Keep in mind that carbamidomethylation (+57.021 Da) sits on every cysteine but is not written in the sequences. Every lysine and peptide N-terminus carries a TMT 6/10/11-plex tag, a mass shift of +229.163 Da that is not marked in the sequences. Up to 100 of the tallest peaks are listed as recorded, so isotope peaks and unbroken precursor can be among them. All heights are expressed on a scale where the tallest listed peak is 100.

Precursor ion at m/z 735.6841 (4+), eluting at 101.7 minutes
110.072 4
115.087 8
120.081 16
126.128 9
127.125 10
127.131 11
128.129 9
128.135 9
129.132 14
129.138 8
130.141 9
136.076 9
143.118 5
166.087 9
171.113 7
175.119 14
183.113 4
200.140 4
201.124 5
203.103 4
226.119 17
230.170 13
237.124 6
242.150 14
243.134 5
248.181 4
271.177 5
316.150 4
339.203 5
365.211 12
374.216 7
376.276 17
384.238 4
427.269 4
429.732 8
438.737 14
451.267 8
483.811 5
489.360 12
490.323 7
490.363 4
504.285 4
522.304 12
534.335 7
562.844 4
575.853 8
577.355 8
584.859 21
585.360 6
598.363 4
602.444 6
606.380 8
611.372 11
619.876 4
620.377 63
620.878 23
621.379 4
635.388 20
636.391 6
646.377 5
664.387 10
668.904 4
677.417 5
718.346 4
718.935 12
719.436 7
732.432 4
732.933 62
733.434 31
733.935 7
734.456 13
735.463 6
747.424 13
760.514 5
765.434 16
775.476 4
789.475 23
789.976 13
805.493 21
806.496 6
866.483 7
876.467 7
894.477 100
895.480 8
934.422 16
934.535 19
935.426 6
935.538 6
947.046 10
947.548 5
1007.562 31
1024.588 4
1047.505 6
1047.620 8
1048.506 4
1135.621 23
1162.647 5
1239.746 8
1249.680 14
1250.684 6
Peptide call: HKELTTAPQLLSDLEAVIAYLR
Certainty: 99%
Lower-ranked matches: -
Mods: only the fixed ones | Formula: C128[13C]8H225N31[15N]2O38 | Calculated monoisotopic mass: 2938.6897 Da | Mass error: +6.0 ppm | Intensity explained: 57% | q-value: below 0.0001 | Precursor neutral mass: 2938.707 Da
Matched peaks:
ion	m/z
H immonium	110.072
tag reporter	126.128
tag reporter	127.125
tag reporter	127.131
tag reporter	128.129
tag reporter	128.135
tag reporter	129.132
tag reporter	129.138
tag reporter	130.141
Y immonium	136.076
int AV-CO	143.118
int AV	171.113
y1	175.119
int LS-H2O	183.113
int LS	201.124
int TT	203.103
int PQ	226.119
whole tag	230.170
int QL	242.150
int EL	243.134
y2-NH3	271.177
int LSD	316.150
int PQL	339.203
b3 2+	427.269
y3	451.267
b4 2+	483.811
y4	522.304
b5 2+	534.335
b6-H2O 2+	575.853
b6 2+	584.859
b6 2+ isotope	585.360
b7-H2O 2+	611.372
b7 2+	620.377
b7 2+ isotope	620.878
b7 2+ 2nd isotope	621.379
y5	635.388
y5 isotope	636.391
b8 2+	668.904
b9 2+	732.933
b9 2+ isotope	733.434
b9 2+ 2nd isotope	733.935
b10 2+	789.475
b10 2+ isotope	789.976
y7	805.493
y7 isotope	806.496
y8	934.535
y8 isotope	935.538
b13 2+	947.046
b13 2+ isotope	947.548
y9	1047.620
y10	1162.647
b7	1239.746
y11	1249.680
y11 isotope	1250.684

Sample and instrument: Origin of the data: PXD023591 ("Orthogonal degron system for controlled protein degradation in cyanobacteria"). The biological source of the sample is Synechococcus elongatus PCC 7942 = FACHB-805. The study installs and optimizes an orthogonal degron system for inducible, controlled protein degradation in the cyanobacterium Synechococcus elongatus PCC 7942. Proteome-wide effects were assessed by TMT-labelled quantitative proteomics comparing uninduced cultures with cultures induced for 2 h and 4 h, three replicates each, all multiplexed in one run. The sample: strain: PCC 7942; method: TMT labelling, nanoLC-MS/MS Q Exactive HF-X, HCD DDA; mixed conditions: uninduced, 2 h induced, 4 h induced degron system (3 replicates each). The proteins had been digested by trypsin.